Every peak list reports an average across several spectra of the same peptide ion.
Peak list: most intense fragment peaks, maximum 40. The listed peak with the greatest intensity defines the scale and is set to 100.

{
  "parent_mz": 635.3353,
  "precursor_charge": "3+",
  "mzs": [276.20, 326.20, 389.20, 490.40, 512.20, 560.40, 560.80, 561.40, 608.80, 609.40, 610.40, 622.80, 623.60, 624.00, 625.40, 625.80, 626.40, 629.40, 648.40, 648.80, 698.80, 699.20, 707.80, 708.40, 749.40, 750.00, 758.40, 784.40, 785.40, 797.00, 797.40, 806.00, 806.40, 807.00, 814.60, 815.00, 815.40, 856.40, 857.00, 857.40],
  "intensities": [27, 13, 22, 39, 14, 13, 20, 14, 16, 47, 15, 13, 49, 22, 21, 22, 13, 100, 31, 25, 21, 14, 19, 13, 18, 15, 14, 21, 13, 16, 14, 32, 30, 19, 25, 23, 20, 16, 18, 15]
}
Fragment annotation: 276.20 (y2), 389.20 (y3), 490.40 (y4), 784.40 (y6), 648.40 (y11^2), 609.40 (b6), 560.80 (b11^2), 707.80 (b13^2), 758.40 (b14^2), 815.00 (b15^2), 806.00 (b15-H2O^2), 629.40 (precursor-H2O^3), 610.40 (b6 13C), 785.40 (y6 13C)
Match: IHGSTIPIDGEFFTLTR (confidence 90%)
Modifications: none
Molecular formula: C87H134N22O26
Calculated mass: 1902.9840 Da
Explained intensity: 46%
Bond coverage: 5 of 16

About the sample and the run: In terms of species, the sample is from Danio rerio. Fragmentation technique: CID. Fragment tolerance: 0.5 m/z.